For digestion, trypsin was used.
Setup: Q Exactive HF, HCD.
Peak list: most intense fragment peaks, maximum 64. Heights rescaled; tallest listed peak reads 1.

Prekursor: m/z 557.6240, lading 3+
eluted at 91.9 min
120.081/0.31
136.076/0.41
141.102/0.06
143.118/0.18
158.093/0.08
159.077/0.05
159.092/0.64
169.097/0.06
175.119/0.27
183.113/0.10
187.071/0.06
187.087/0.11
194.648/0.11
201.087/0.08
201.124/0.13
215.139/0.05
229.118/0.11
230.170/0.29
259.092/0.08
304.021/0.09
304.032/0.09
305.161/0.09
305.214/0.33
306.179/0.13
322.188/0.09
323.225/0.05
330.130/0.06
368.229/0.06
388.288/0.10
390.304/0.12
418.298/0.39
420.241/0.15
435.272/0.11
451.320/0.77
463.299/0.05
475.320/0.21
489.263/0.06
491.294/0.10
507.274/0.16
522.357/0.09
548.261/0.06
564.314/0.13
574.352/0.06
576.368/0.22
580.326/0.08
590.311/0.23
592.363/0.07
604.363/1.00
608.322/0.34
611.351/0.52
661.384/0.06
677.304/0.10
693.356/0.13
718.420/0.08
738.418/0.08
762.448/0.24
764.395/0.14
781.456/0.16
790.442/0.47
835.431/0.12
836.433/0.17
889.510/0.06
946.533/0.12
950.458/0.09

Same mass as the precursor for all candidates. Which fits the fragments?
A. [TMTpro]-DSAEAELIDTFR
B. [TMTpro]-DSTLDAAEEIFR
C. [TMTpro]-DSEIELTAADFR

Pick B, [TMTpro]-DSTLDAAEEIFR.

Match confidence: confident
Identified fragments:
immonium F 120.081
y1-NH3 158.093
y1 175.119
y2-NH3 305.161
tag ion 305.214
y2 322.188
int(AEE) 330.130
b1 420.241
y3 435.272
b2-H2O 489.263
b2 507.274
y4 564.314
a3 580.326
b3-H2O 590.311
b3 608.322
y5 693.356
y6 764.395
y7 835.431
b5 836.433
y8 950.458
Likely co-fragmented peptide: [TMTpro]-LGEWVGLC[Carbamidomethyl]K[TMTpro], 3+, precursor 557.33. Ions: y1 451.320, b2 475.320, b3 604.363, y2 611.351, y4 781.456, b4 790.442, b5 889.510, b6 946.533